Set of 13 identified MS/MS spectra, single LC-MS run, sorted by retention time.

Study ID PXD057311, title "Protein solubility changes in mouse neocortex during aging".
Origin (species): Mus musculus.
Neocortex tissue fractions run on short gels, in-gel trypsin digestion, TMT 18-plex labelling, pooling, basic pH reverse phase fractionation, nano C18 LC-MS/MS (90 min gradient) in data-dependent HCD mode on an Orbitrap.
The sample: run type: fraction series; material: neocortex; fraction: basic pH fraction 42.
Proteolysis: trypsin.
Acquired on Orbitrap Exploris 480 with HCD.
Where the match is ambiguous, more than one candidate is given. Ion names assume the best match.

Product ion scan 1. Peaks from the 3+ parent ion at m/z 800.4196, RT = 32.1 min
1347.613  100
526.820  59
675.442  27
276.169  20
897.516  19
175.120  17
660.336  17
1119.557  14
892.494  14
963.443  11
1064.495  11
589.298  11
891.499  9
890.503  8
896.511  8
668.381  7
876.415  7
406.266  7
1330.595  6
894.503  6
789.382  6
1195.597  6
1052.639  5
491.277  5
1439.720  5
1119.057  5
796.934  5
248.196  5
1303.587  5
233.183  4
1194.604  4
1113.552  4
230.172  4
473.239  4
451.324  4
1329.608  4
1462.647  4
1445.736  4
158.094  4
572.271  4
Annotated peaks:
175.120 y1
276.169 y2
589.298 y5
660.336 y6
789.382 y7
876.415 y8
963.443 y9
1064.495 y10
1347.613 y13
1462.647 y14
1052.639 b4
526.820 b4(2+)
668.381 b7(2+)
158.094 y1-17
572.271 y5-17
1329.608 y13-18
1330.595 y13-17
796.934 b10-18(2+)
Potential peptides:
  (tmtpro)-K(tmtpro)EADPGETSSEAPSETR [99%]
Chemical formula: C87[13C]14H165N23[15N]4O39; Backbone bonds with an ion: 10 of 16; Measured neutral mass: 2398.237 Da; Stretches of unproven order: K1-A3, P5-E7, P13-E15

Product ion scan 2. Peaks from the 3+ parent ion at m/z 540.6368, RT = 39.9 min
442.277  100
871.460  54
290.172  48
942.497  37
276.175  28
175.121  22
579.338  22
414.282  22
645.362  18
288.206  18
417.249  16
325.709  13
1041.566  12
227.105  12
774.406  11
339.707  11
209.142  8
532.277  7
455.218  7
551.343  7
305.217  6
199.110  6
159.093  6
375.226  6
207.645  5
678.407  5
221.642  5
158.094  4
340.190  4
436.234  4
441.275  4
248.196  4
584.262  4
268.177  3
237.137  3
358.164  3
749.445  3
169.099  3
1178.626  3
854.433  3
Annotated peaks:
175.121 y1
288.206 y2
417.249 y3
532.277 y4
645.362 y5
774.406 y6
871.460 y7
436.234 y7(2+)
942.497 y8
1041.566 y9
1178.626 y10
442.277 b1
221.642 b1(2+)
579.338 b2
290.172 b2(2+)
678.407 b3
339.707 b3(2+)
749.445 b4
375.226 b4(2+)
158.094 y1-17
854.433 y7-17
414.282 a1
551.343 a2
169.099 internal AP
199.110 internal PE-28
209.142 internal HV-28
227.105 internal PE
237.137 internal HV
340.190 internal PEL
358.164 internal ELD
455.218 internal PELD
584.262 internal PELDE
305.217 cleaved tag
Potential peptides:
  (tmtpro)-HHVAPELDELR [99%]
Chemical formula: C65[13C]7H115N19[15N]2O21; Backbone bonds with an ion: 10 of 10; Species: Mus musculus; Measured neutral mass: 1618.889 Da; Stretches of unproven order: none

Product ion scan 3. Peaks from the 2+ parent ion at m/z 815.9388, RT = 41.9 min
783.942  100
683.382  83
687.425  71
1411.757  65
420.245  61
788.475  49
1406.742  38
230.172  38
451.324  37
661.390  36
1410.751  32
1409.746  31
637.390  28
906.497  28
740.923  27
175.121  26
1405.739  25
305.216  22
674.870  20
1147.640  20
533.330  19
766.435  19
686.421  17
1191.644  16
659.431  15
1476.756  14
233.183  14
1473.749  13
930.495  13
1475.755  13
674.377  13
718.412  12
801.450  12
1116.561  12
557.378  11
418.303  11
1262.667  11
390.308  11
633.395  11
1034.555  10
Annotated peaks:
451.324 y1
637.390 y3
766.435 y4
420.245 b1
533.330 b2
661.390 b3
718.412 b4
906.497 y6-64
1034.555 y7-64
1147.640 y8-64
801.450 b5-64
930.495 b6-64
1116.561 b8-64
633.395 a3
783.942 parent-64(2+)
305.216 cleaved tag
Potential peptides:
  (tmtpro)-DLQGM(ox)EGEK(tmtpro) [99%]
Chemical formula: C56[13C]14H117N13[15N]4O24S; Backbone bonds with an ion: 7 of 8; Species: Mus musculus; Measured neutral mass: 1629.863 Da; Stretches of unproven order: G7-E8

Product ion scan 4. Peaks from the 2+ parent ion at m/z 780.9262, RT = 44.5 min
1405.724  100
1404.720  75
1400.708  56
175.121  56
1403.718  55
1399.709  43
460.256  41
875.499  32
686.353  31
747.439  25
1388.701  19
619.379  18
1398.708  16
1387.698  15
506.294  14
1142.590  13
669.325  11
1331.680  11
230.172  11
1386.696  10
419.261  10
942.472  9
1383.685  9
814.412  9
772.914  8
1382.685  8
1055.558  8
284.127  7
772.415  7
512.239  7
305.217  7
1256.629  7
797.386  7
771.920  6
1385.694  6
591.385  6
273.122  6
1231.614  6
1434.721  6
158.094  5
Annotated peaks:
175.121 y1
460.256 y4
686.353 y6
814.412 y7
942.472 y8
1055.558 y9
1142.590 y10
419.261 b1
506.294 b2
619.379 b3
747.439 b4
875.499 b5
158.094 y1-17
273.122 y2-17
669.325 y6-17
797.386 y7-17
591.385 a3
771.920 parent-18(2+)
772.415 parent-17(2+)
284.127 internal PEG
512.239 internal PEGID
305.217 cleaved tag
772.914 parent-17(2+) isotope
Potential peptides:
  (tmtpro)-NSLQQPEGIDR [99%]
Chemical formula: C59[13C]7H110N18[15N]2O23; Backbone bonds with an ion: 7 of 10; Species: Mus musculus; Measured neutral mass: 1559.838 Da; Stretches of unproven order: P6-E7, G8-D10

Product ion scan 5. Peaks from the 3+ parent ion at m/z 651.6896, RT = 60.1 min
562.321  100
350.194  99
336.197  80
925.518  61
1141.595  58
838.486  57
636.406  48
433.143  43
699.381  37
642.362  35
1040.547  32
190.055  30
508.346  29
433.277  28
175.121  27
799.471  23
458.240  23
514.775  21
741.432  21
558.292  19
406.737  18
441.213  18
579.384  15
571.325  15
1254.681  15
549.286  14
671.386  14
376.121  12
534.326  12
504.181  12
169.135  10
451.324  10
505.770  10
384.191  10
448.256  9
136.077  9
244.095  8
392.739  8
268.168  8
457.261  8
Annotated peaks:
175.121 y1
458.240 y4
571.325 y5
642.362 y6
741.432 y7
838.486 y8
925.518 y9
1040.547 y10
1141.595 y11
1254.681 y12
433.277 b1
562.321 b2
699.381 b3
350.194 b3(2+)
406.737 b4(2+)
457.261 b5(2+)
514.775 b6(2+)
558.292 b7(2+)
384.191 y3-17
441.213 y4-17
448.256 b5-18(2+)
505.770 b6-18(2+)
549.286 b7-18(2+)
534.326 a2
671.386 a3
268.168 internal PVA
Potential peptides:
  (tmtpro)-QEHLTDSPVALGPER [99%]
Chemical formula: C78[13C]7H138N22[15N]2O28; Backbone bonds with an ion: 12 of 14; Species: Mus musculus; Measured neutral mass: 1952.047 Da; Stretches of unproven order: G12-E14

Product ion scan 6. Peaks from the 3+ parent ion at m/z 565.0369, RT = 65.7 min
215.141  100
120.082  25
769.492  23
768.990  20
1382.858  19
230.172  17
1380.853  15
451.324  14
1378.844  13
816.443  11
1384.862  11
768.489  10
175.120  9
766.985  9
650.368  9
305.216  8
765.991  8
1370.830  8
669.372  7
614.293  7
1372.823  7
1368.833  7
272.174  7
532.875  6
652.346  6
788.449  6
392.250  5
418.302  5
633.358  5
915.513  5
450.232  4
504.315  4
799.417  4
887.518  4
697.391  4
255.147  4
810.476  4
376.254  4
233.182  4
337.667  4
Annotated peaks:
451.324 y1
392.250 b1
697.391 b4
810.476 b5
120.082 immonium F
305.216 cleaved tag
Potential peptides:
  (tmtpro)-SFGTLK(tmtpro)K(tmtpro) [90%]
Chemical formula: C60[13C]21H136N12[15N]6O19; Backbone bonds with an ion: 4 of 6; Species: Mus musculus; Measured neutral mass: 1692.089 Da; Stretches of unproven order: F2-T4

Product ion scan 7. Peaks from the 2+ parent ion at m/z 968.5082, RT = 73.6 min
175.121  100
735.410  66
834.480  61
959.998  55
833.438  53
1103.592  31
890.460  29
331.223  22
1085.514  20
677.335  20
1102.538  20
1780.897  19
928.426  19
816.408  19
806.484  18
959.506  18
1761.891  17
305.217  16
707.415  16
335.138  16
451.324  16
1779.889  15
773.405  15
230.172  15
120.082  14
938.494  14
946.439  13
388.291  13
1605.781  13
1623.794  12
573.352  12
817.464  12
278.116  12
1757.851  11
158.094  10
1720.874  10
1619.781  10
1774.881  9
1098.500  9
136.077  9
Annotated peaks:
175.121 y1
331.223 y2
573.352 y4
833.438 y6
1102.538 y9
817.464 y11(2+)
735.410 b3
834.480 b4
1103.592 b7
1761.891 b12
158.094 y1-17
816.408 y6-17
1085.514 y9-17
707.415 a3
806.484 a4
959.506 parent-18(2+)
959.998 parent-17(2+)
305.217 cleaved tag
Potential peptides:
  (ac)-MEK(tmtpro)VPGDMEIERR [99%]
Chemical formula: C75[13C]7H139N21[15N]2O26S2; Backbone bonds with an ion: 7 of 12; Species: Mus musculus; Measured neutral mass: 1935.002 Da; Stretches of unproven order: M1-E2, P5-D7, M8-E9, I10-E11

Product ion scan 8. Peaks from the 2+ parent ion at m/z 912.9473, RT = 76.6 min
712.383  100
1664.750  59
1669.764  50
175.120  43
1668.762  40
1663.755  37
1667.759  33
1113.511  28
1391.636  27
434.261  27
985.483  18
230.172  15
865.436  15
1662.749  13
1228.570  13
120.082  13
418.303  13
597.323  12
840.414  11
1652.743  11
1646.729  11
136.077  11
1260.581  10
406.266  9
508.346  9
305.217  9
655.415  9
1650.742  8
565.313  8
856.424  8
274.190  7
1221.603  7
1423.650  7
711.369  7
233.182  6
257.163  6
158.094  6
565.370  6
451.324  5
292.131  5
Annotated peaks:
175.120 y1
274.190 y2
565.313 y4
712.383 y5
985.483 y8
1228.570 y11
1391.636 y12
434.261 b1
597.323 b2
711.369 b4
840.414 b5
1113.511 b8
1260.581 b9
1423.650 b10
158.094 y1-17
257.163 y2-17
406.266 a1
292.131 internal YQ
120.082 immonium F
136.077 immonium Y
305.217 cleaved tag
Potential peptides:
  (tmtpro)-EYGGEGTDFYQVR [99%]
Chemical formula: C75[13C]7H118N18[15N]2O27; Backbone bonds with an ion: 9 of 12; Species: Mus musculus; Measured neutral mass: 1823.880 Da; Stretches of unproven order: G6-D8

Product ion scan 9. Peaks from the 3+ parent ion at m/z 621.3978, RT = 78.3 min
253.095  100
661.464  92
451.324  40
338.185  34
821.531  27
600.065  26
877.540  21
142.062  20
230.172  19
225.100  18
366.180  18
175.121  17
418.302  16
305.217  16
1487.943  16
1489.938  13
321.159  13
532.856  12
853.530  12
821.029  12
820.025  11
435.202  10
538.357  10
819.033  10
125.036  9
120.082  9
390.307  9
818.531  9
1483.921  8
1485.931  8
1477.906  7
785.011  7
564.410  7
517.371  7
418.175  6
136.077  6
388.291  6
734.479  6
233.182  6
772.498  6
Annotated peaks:
451.324 y1
538.357 y2
418.302 b1
517.371 b2
532.856 b4(2+)
734.479 y4-64
390.307 a1
600.065 parent-64(3+)
305.217 cleaved tag
Potential peptides:
  (tmtpro)-IVK(tmtpro)DLM(ox)SK(tmtpro) [90%]
Chemical formula: C65[13C]21H151N13[15N]6O22S; Backbone bonds with an ion: 5 of 7; Measured neutral mass: 1861.172 Da; Stretches of unproven order: K3-D4, L5-M6

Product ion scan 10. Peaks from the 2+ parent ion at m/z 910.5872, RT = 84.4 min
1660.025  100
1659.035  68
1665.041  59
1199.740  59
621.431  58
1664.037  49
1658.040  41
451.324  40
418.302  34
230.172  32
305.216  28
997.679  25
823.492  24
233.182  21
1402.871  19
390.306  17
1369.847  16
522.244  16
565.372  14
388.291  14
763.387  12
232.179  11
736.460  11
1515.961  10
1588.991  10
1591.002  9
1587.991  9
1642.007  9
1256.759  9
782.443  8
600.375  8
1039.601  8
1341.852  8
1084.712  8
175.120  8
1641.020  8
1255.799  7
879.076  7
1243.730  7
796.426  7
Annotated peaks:
451.324 y1
621.431 y3
736.460 y4
823.492 y5
1255.799 y6
1402.871 y7
418.302 b1
565.372 b2
997.679 b3
1084.712 b4
1199.740 b5
600.375 b5(2+)
1256.759 b6
1369.847 b7
390.306 a1
1341.852 a7
782.443 internal FK(tmtpro)SD
305.216 cleaved tag
Potential peptides:
  (tmtpro)-IFK(tmtpro)SDGLK(tmtpro) [99%]
Chemical formula: C66[13C]21H145N13[15N]6O21; Backbone bonds with an ion: 7 of 7; Species: Mus musculus; Measured neutral mass: 1819.160 Da; Stretches of unproven order: none

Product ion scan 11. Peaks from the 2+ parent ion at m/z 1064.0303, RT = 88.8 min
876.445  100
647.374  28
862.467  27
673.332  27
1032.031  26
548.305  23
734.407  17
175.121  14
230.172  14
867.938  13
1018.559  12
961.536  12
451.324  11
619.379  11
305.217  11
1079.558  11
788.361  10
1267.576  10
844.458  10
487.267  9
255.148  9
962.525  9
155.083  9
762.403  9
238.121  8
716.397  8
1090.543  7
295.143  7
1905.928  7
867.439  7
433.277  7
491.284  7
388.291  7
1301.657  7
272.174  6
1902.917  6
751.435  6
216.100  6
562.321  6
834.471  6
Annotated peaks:
175.121 y1
433.277 b1
562.321 b2
762.403 b4
962.525 b6
1301.657 y12-64
734.407 a4
1032.031 parent-64(2+)
305.217 cleaved tag
Potential peptides:
  (tmtpro)-QEAELSPEM(ox)ISSGSWR [90%]
Chemical formula: C84[13C]7H144N22[15N]2O32S; Backbone bonds with an ion: 5 of 15; Species: Mus musculus; Measured neutral mass: 2126.046 Da; Stretches of unproven order: A3-E4, L5-S6, P7-W15

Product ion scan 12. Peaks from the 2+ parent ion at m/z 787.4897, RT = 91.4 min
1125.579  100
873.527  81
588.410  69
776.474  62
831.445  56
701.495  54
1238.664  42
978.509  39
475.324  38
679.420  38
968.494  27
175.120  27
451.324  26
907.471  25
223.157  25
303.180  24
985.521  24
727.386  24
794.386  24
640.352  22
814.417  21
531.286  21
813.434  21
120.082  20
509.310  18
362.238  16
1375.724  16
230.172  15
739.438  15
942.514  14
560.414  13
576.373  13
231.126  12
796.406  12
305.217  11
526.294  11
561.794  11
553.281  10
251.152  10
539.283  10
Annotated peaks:
451.324 y1
576.373 b3
739.438 b4
305.217 cleaved tag
Potential peptides:
  (tmtpro)-SLAYWVVK(tmtpro) [90%]
Chemical formula: C64[13C]14H122N12[15N]4O17; Backbone bonds with an ion: 3 of 7; Species: Mus musculus; Measured neutral mass: 1572.965 Da; Stretches of unproven order: S1-A3, W5-V7

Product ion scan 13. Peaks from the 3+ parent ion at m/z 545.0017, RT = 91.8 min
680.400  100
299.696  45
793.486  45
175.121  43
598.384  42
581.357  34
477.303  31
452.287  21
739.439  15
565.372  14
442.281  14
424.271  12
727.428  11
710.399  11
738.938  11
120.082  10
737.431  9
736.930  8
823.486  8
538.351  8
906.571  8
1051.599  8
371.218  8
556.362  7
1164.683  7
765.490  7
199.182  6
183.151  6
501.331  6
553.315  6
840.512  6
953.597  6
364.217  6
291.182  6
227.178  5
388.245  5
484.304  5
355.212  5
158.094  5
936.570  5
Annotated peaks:
175.121 y1
388.245 y3
501.331 y4
598.384 y5
299.696 y5(2+)
727.428 y6
364.217 y6(2+)
840.512 y7
953.597 y8
477.303 y8(2+)
452.287 b1
565.372 b2
680.400 b3
793.486 b4
906.571 b5
158.094 y1-17
371.218 y3-17
484.304 y4-17
581.357 y5-17
291.182 y5-17(2+)
710.399 y6-17
355.212 y6-18(2+)
823.486 y7-17
936.570 y8-17
1051.599 y9-17
1164.683 y10-17
765.490 a4
199.182 internal LL-28
227.178 internal LL
424.271 internal PLGR
120.082 immonium F
Potential peptides:
  (tmtpro)-FLDLLEPLGRR [99%]
Chemical formula: C69[13C]7H126N18[15N]2O19; Backbone bonds with an ion: 9 of 10; Species: Mus musculus; Measured neutral mass: 1631.983 Da; Stretches of unproven order: G9-R10